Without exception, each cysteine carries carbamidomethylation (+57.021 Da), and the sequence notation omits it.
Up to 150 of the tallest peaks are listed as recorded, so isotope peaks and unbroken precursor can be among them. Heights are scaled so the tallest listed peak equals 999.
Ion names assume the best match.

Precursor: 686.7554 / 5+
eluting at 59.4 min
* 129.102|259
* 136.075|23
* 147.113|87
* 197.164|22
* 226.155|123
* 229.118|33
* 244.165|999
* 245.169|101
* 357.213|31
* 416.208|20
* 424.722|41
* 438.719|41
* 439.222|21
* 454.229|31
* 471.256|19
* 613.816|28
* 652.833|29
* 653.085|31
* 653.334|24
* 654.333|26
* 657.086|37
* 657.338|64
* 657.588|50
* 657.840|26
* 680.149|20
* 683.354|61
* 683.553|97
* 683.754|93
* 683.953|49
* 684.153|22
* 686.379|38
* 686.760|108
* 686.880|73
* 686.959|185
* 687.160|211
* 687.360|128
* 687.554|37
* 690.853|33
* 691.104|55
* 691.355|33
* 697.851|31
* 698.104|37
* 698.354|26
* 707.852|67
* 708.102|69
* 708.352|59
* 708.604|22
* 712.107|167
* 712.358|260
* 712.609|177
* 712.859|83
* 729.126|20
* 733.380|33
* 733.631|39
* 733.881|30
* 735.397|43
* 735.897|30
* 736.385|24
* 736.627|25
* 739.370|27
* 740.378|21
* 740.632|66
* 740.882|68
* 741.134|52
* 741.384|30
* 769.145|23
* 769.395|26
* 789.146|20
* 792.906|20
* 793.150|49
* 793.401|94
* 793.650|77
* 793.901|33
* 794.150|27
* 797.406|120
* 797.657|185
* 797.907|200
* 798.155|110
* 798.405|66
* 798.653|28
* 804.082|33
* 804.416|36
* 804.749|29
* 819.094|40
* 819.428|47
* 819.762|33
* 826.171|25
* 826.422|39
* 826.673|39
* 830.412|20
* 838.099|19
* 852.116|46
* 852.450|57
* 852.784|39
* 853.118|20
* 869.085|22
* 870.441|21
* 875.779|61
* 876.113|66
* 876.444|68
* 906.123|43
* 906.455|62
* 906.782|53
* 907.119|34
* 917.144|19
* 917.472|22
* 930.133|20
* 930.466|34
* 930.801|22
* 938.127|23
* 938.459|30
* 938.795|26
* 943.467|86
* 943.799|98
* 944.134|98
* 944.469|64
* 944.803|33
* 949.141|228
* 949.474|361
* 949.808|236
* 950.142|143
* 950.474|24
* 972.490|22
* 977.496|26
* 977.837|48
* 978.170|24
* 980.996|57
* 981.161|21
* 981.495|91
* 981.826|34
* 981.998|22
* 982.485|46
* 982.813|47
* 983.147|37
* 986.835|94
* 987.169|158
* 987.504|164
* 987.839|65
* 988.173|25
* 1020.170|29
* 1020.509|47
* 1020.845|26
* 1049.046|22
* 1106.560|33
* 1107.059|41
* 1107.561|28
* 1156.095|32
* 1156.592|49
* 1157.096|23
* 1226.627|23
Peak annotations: 147.113 y1 +K, 244.165 y2 +P, 735.397 y13++, 792.906 y14++ +D, 819.094 y23+++, 852.116 y24+++ +V, 357.213 b3 +KLD, 471.256 b4 +N, 739.370 b7 +PNG, 438.719 b8++ +H, 980.996 b19++, 654.333 b19+++, 804.082 b23+++, 875.779 b25+++ +TN, 930.133 b26+++ +Y, 949.141 b27+++ +G, 986.835 b28+++ +I, 129.102 y1-H2O, 226.155 y2-H2O, 454.229 b4-NH3, 972.490 b19-NH3++, 683.354 precursor-NH3^5, 686.760 precursor^5, 136.075 Imm-Y, 245.169 y2 iso1, 439.222 b8++ iso1, 683.553 precursor-NH3^5 iso1, 683.754 precursor-NH3^5 iso2, 683.953 precursor-NH3^5 iso3, 686.959 precursor^5 iso1, 687.160 precursor^5 iso2, 687.360 precursor^5 iso3, 735.897 y13++ iso1, 740.378 b7 iso1, 804.416 b23+++ iso1, 804.749 b23+++ iso2, 819.428 y23+++ iso1, 819.762 y23+++ iso2, 852.450 y24+++ iso1, 852.784 y24+++ iso2, 853.118 y24+++ iso3, 876.113 b25+++ iso1, 876.444 b25+++ iso2, 930.466 b26+++ iso1, 930.801 b26+++ iso2, 949.474 b27+++ iso1, 949.808 b27+++ iso2, 950.142 b27+++ iso3, 981.495 b19++ iso1, 981.998 b19++ iso2, 987.169 b28+++ iso1, 987.504 b28+++ iso2, 987.839 b28+++ iso3
Possible peptides:
1. KLDNPNGHVDTSRGIVAADGRVHTNYGIIDPK [confident]
Modifications: none; Calculated mass: 3428.7549 Da; Share of listed intensity explained: 52%; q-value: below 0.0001; Protein: Protein 4.1 homolog isoform X1 (LOC113494423, A0A7E5VJS5); Protein positions: 1462-1493; Taxon: Trichoplusia ni; Neutral mass: 3428.741 Da; Order not shown by the fragments: K1-D3, P5-G7, D10-A18, G20-H23, T24-N25, I29-D30

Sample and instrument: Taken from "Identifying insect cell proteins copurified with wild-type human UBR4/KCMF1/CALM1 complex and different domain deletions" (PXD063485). In terms of species, the sample is from Trichoplusia ni. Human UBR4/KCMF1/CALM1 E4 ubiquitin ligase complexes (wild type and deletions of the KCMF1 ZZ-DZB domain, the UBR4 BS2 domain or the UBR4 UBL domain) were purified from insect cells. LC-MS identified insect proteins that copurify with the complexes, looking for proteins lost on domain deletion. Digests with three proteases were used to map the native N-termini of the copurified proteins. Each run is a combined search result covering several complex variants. Sample details: strain: High Five cells; material: purified recombinant human UBR4/KCMF1/CALM1 complex with copurified insect proteins; extract: HisTrap affinity and size-exclusion purification. The protease here was trypsin. MS/MS on Orbitrap Exploris 480, fragmentation by HCD.